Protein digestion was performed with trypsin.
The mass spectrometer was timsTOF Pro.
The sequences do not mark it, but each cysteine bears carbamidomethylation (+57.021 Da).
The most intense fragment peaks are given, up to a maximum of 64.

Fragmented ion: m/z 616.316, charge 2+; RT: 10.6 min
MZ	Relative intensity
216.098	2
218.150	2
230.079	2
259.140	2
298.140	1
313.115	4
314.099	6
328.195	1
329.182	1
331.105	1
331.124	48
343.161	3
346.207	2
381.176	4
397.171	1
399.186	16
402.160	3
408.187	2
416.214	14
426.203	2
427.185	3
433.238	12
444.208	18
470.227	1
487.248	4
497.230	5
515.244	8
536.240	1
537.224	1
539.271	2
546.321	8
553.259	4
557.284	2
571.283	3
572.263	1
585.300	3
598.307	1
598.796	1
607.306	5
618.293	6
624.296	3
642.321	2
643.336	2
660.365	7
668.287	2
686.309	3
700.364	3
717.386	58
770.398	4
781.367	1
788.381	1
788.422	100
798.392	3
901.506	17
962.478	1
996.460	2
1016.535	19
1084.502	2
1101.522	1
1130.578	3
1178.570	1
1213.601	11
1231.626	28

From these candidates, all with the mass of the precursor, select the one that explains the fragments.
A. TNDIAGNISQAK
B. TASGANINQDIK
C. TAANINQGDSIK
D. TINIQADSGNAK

Answer: A, TNDIAGNISQAK. Compare the matched b and y ions: 16 for A, 1 for B, 2 for C and 3 for D.

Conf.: 99%
Fragment annotation: {"788.422": "y8", "717.386": "y7", "331.124": "b3", "1231.626": "precursor", "1016.535": "y10", "444.208": "b4", "901.506": "y9", "416.214": "y4-17", "433.238": "y4", "546.321": "y5", "515.244": "b5", "660.365": "y6", "314.099": "b3-17", "607.306": "precursor-18^2+", "497.230": "b5-18", "313.115": "b3-18", "487.248": "a5", "343.161": "internal NDI", "427.185": "b4-17", "1130.578": "y11", "700.364": "y7-17", "686.309": "b7", "346.207": "y3", "216.098": "b2", "557.284": "y11-17^2+", "643.336": "y6-17", "218.150": "y2", "329.182": "y3-17", "328.195": "y3-18", "572.263": "b6"}